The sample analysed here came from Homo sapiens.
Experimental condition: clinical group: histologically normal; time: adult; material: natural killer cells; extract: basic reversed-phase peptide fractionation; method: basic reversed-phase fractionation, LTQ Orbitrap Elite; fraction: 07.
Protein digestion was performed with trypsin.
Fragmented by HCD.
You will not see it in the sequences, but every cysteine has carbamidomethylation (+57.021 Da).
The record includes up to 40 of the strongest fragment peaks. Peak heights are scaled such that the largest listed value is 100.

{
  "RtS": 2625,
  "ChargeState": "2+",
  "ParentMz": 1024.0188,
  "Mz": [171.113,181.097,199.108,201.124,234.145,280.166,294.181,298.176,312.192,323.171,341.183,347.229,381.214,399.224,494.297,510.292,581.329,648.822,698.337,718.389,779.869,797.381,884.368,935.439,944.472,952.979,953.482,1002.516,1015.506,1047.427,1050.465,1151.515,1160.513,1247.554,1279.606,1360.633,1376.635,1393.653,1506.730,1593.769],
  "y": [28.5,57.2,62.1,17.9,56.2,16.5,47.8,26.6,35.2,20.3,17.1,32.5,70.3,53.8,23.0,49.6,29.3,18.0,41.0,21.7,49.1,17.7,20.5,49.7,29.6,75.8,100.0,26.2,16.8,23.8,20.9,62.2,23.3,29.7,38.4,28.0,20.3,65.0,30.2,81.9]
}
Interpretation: [+43.0058]-VPTISINKTDGCHAYLSK
Confidence: 0.99
Modified residues: carbamylation on the N-terminus
Molecular formula: C88H143N25O29S
Precursor mass error: +1.3 ppm
Intensity explained: 74%
Backbone bonds with an ion: 14 of 17
Source protein: Adenylyl cyclase-associated protein 1 (CAP1, Q01518)
Position in protein: 405-422
Protein's organism: Homo sapiens
Precursor neutral mass: 2046.023 Da
Fragment ions: PT-CO internal = 171.113, PT-H2O internal = 181.097, PT internal = 199.108, IS internal = 201.124, y2 = 234.145, PTI-H2O internal = 294.181, PTI internal = 312.192, b3-H2O = 323.171, b3 = 341.183, y3 = 347.229, PTIS internal = 399.224, y4 = 510.292, y5 = 581.329, y6 = 718.389, y14++ = 797.381, y8 = 935.439, y17-NH3++ = 944.472, y17++ = 952.979, y17++ 13C = 953.482, precursor-NH3++ = 1015.506, y9 = 1050.465, y10 = 1151.515, y11 = 1279.606, y12-NH3 = 1376.635, y12 = 1393.653, y13 = 1506.730, y14 = 1593.769